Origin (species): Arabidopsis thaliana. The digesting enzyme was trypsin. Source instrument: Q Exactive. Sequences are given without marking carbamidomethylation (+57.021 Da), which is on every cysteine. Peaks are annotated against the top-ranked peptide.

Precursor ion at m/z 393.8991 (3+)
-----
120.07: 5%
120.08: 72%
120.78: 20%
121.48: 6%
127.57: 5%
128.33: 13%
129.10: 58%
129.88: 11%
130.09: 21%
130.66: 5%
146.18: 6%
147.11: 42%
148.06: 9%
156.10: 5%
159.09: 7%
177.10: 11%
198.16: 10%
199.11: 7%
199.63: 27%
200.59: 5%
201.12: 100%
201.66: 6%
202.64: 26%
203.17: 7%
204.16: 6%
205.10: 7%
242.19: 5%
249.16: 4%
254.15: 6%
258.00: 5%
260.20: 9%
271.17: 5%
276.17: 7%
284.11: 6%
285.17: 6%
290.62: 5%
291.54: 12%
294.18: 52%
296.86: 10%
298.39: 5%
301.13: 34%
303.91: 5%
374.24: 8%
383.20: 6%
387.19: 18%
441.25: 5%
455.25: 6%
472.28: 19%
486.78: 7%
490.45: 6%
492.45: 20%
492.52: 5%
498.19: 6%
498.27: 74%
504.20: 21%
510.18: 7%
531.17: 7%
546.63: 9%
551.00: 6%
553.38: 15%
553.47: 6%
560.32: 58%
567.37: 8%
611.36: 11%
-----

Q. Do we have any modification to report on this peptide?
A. The answer is no.

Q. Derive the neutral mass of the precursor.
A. Subtract 1.00728 from the m/z and multiply the result by 3: 1178.675 Da.

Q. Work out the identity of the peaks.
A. 120.08 is imm F, 129.10 is y(1)-H2O, 130.09 is y(1)-NH3, 147.11 is y(1), 242.19 is b(2), 276.17 is y(2)-H2O, 285.17 is b(5)++, 294.18 is y(2), 441.25 is y(3), 455.25 is b(4)-NH3, 472.28 is b(4), 498.27 is y(4), 611.36 is y(5)

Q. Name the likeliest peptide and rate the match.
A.
* LKETPLGFFK [very strong]

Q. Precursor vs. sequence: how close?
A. Against the calculated m/z of 393.8973, the error is +4.7 ppm.

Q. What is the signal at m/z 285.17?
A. Identity of m/z 285.17: b(5)++ - the first 5 residues (LKETP), charge 2+.

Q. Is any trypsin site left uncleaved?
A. Missed sites: 1, after K2.

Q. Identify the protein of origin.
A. Ureidoglycolate hydrolase (At2g35810, A0A654EZ82), residues 71 to 80; number of other genes with the same peptide: 2.